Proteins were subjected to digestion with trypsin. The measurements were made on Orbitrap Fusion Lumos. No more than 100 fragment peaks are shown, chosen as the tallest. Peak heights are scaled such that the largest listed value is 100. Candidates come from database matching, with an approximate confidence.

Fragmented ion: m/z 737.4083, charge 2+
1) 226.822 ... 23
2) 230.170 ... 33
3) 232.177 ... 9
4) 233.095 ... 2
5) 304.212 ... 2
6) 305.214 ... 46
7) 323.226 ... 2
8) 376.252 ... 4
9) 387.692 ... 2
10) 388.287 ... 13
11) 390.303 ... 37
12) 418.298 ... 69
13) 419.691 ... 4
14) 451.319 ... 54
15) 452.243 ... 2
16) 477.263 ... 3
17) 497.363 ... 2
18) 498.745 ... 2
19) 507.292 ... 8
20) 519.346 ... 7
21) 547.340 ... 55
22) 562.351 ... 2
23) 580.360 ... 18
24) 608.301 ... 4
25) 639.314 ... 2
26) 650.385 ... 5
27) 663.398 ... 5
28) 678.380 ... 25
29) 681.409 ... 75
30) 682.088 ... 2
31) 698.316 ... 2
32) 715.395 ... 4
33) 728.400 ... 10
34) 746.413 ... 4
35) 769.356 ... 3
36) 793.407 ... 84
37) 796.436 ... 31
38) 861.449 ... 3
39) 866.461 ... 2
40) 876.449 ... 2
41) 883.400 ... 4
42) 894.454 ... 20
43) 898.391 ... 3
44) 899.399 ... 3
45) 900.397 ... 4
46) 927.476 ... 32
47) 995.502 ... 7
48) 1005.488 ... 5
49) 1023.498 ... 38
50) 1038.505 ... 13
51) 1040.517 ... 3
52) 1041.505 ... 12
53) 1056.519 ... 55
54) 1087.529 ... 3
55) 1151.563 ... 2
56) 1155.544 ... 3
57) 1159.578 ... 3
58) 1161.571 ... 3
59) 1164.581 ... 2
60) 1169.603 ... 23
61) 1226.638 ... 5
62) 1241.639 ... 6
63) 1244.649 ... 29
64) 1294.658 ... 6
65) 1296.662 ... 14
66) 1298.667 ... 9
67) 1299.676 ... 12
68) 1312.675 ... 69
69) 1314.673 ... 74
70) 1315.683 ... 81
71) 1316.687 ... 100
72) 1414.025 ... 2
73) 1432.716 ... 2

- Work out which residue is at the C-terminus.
  Lysine, K.

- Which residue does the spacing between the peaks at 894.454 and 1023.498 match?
  Gap: 129.044 | Match: glutamate (E) | Residue mass: 129.043

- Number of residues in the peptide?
  7 residues.

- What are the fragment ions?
  y1 +K[TMTpro] = 451.319, y2 +E = 580.360, y3 +T = 681.409, y4 +D = 796.436, y5 +M = 927.476, y6 +E = 1056.519, b1 +[TMTpro]-I = 418.298, b2 +E = 547.340, b3 +M = 678.380, b4 +D = 793.407, b5 +T = 894.454, b6 +E = 1023.498, y2-H2O = 562.351, y3-H2O = 663.398, y6-H2O = 1038.505, b5-H2O = 876.449, b6-H2O = 1005.488, a1 = 390.303, a2 = 519.346, a3 = 650.385, a5 = 866.461, a6 = 995.502, prec-H2O²⁺ = 728.400, whole tag = 305.214

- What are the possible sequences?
  [TMTpro]-IEMDTEK[TMTpro]
Confidence in the match: 99%

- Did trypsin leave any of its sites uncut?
  None present.

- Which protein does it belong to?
  Glycine cleavage system H protein (gcvH, A0A1Z3NBC6), residues 105 to 111.